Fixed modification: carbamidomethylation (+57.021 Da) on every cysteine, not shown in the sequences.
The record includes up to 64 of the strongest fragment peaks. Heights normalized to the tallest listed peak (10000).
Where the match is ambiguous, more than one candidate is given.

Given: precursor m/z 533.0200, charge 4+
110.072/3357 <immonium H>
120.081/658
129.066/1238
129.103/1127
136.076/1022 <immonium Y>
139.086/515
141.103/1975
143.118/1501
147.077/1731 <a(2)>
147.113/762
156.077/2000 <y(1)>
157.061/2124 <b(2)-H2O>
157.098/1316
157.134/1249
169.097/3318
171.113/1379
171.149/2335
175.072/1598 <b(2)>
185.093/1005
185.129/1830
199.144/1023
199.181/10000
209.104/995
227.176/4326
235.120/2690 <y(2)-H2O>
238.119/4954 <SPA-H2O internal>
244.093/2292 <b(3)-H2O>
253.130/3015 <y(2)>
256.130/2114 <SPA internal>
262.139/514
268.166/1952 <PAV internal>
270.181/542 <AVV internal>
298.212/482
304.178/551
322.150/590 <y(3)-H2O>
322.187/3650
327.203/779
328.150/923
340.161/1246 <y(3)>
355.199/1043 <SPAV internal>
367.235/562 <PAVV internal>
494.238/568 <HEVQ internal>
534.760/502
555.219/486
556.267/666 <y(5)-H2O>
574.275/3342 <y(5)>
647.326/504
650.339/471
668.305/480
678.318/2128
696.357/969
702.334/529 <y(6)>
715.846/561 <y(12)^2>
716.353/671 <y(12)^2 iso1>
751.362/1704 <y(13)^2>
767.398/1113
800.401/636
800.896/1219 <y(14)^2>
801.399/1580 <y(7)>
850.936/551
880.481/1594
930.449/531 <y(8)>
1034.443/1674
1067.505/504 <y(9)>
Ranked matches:
#1 SSSPAVVASYLHEVQPHSPH (prob. 90%)
Modified residues: none; Elemental formula: C94H141N27O30; Monoisotopic mass: 2128.0338 Da; Share of listed intensity explained: 45%; Species: Homo sapiens; Neutral mass: 2128.051 Da; Order not shown by the fragments: S3-V6, S9-L11, P16-H17

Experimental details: The sample was sourced from Homo sapiens. Fragmented using HCD.